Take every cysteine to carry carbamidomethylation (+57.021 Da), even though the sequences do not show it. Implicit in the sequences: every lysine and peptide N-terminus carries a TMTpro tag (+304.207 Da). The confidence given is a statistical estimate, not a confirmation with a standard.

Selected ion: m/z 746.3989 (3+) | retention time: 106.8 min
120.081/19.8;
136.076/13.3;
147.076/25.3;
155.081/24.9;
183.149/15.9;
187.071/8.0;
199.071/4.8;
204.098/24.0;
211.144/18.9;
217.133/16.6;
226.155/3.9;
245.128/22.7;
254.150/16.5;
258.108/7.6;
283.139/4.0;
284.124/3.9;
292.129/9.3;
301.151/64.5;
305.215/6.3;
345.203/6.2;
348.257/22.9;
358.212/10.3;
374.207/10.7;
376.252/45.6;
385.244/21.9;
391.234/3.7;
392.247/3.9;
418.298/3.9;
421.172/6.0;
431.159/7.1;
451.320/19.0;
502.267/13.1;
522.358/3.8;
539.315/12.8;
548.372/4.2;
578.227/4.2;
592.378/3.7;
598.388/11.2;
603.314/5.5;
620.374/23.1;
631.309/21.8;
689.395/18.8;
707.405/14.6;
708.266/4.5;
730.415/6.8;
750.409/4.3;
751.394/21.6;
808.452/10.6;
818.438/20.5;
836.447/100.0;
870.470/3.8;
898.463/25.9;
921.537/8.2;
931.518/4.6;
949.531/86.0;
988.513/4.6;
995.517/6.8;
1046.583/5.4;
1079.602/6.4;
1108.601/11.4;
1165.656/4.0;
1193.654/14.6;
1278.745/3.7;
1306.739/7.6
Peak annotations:
y1	147.08
y2	204.10
y3	301.15
b1	376.25
b3	620.37
b4	707.41
b5	836.45
b6	949.53
b7	1046.58
b8	1193.65
b9	1306.74
y2-NH3	187.07
y3-H2O	283.14
y3-NH3	284.12
b4-H2O	689.40
b5-H2O	818.44
b6-H2O	931.52
a1	348.26
a3	592.38
a5	808.45
a6	921.54
a8	1165.66
a9	1278.75
internal PG	155.08
internal LP-CO	183.15
internal LP	211.14
internal PF-CO	217.13
internal PF	245.13
internal QE	258.11
internal YQ	292.13
internal LPF	358.21
internal PLY	374.21
internal YQE	421.17
internal PLYQ	502.27
internal PLYQE	631.31
imm(F)	120.08
imm(Y)	136.08
tag ion	305.22
Sequence: APFSELPFLPLYQEPGQ
Estimated probability: 0.99
Close rivals: none found
Chemical formula: C101[13C]7H158N20[15N]2O29; Precursor error: +0.4 ppm; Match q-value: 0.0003; Protein: Nuclear receptor interacting protein 2 (Nrip2, A0A8I6APM8); Species: Rattus norvegicus

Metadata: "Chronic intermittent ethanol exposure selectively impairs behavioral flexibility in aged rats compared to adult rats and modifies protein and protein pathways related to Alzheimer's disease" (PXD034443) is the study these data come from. Taxonomy: Rattus norvegicus. Experimental condition: material: hippocampus; time: aged (70 weeks old at start); tmt mix: ethanol gavage and water gavage rats; fraction: 10. Digestion of the proteins employed trypsin. For these measurements the instrument was Q Exactive HF.